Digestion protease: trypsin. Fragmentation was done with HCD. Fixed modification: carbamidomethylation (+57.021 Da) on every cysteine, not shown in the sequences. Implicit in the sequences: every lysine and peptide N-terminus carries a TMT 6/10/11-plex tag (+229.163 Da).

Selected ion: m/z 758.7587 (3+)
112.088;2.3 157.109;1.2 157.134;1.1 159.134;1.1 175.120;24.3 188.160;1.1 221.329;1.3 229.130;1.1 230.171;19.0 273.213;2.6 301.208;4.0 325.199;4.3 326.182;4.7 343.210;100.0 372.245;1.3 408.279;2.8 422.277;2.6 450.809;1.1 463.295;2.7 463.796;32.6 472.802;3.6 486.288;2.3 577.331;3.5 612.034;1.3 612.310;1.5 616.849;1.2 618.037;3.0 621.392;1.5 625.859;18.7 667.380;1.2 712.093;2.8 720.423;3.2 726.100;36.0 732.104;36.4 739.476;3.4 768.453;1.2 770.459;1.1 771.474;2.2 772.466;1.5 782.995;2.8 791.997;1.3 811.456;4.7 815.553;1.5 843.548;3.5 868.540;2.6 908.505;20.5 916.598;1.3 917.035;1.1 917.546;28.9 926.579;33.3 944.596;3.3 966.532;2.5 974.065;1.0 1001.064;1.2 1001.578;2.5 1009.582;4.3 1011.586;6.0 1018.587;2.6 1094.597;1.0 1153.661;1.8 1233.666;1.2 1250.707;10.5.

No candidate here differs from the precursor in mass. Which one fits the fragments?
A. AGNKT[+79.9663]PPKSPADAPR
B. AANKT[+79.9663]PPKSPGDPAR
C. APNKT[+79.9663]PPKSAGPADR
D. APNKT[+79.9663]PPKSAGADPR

B
Counting the matched b and y ions gives 4 for A, 13 for B, 2 for C and 2 for D.

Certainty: confident
Fragment assignments: 343.210 is y3; 726.100 is parent-H3PO4+++; 926.579 is b5-H3PO4; 463.796 is b5-H3PO4++; 917.546 is b12-H3PO4++; 175.120 is y1; 230.171 is whole tag; 625.859 is y10++; 1250.707 is y10; 326.182 is y3-NH3; 811.456 is int(PKSPGD); 325.199 is y3-H2O; 301.208 is b1; 843.548 is b4; 577.331 is y9++; 739.476 is b8-H3PO4++; 782.995 is b9-H3PO4++; 422.277 is b4++; 273.213 is a1; 966.532 is b12++; 486.288 is b3; 112.088 is Imm-R-NH3; 1153.661 is y9; 815.553 is a4; 612.310 is y6; 372.245 is b2; 157.109 is y1-H2O; 667.380 is y11-H3PO4++; 616.849 is y10-H2O++; 229.130 is y2-NH3